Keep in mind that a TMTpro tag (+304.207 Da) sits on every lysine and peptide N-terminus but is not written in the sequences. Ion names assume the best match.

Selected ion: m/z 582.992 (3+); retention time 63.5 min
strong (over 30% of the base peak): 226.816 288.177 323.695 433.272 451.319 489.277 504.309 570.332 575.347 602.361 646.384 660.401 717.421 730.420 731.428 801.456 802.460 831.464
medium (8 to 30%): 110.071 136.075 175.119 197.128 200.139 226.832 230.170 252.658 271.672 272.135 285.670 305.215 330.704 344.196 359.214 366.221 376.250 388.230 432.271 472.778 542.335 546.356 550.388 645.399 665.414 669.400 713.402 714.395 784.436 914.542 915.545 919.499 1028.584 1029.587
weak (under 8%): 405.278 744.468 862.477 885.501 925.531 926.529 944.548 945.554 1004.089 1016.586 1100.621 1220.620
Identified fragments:
136.075: imm. Y
305.215: whole tag
405.278: a1
433.272: b1
451.319: y1
546.356: b2
550.388: y2
660.401: b3
665.414: y3
862.477: b5
885.501: y5
919.499: b6
Peptide call: QLNAMGYDVK
Probability: 0.99
Formula: C65[13C]14H129N15[15N]4O22S
Intensity explained: 18%
Cleavages seen: 8 of 9
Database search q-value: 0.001
Protein match: Glutathione hydrolase proenzyme (ggt, Q6MHR2)
Protein positions: 535-544
Organism: Bdellovibrio bacteriovorus
Precursor neutral mass: 1745.954 Da
Further peaks fit a co-eluting peptide: AQAAANIAQLTVNR [z=3] - y1 175.119, y3 388.230, y4 489.277, b2 504.309, b3 575.347, y5 602.361, b4 646.384, b5 717.421, y6 730.420, y7 801.456, b6 831.464, y8 914.542, b7 944.548, y9 1028.584

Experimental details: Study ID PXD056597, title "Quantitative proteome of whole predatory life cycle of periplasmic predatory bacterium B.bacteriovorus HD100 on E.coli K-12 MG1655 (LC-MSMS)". Organism(s): Bdellovibrio bacteriovorus HD100. Sample conditions: strain: HD100 and K-12 MG1655; material: cell pellet; genotype: wild type; medium: Ca/HEPES buffer. Protease for the digest: trypsin. MS used: Orbitrap Fusion Lumos.